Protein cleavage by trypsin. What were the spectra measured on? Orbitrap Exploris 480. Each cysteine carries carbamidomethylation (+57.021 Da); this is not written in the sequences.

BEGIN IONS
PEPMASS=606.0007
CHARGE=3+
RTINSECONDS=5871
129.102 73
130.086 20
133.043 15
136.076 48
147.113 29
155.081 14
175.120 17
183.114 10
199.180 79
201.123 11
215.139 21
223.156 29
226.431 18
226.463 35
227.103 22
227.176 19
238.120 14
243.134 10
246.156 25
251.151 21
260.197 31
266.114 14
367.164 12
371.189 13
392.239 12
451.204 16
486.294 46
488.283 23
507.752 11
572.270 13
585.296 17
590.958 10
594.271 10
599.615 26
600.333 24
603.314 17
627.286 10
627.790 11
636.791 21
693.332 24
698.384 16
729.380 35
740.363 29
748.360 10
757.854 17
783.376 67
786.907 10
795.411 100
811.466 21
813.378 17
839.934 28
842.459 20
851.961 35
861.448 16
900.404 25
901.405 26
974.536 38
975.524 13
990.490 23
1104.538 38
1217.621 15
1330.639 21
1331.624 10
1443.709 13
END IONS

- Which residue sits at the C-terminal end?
  The residue is lysine (K).

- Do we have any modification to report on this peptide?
  No, none to report.

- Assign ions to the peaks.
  {"y1 +K": 147.113, "y2 +I": 260.197, "y4 +PE": 486.294, "y5 +N": 600.333, "y6 +E": 729.380, "y7 +L": 842.459, "y13++": 795.411, "y14++ +L": 851.961, "b2 +LL": 227.176, "b6": 698.384, "b7 +L": 811.466, "b8 +Y": 974.536, "y1-H2O": 129.102, "y1-NH3": 130.086, "y13-NH3++": 786.907, "a2": 199.180, "Imm-Y": 136.076}

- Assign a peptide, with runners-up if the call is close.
  LLAERDLYLENPEIK (confident, 99%)

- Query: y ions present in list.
  y1, y2, y4, y5, y6, y7, y13 and y14.

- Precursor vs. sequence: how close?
  m/z (calc) = 605.9999; error = +1.4 ppm.

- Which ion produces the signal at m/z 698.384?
  m/z 698.384 corresponds to b6, i.e. the first 6 residues (LLAERD), charge 1+.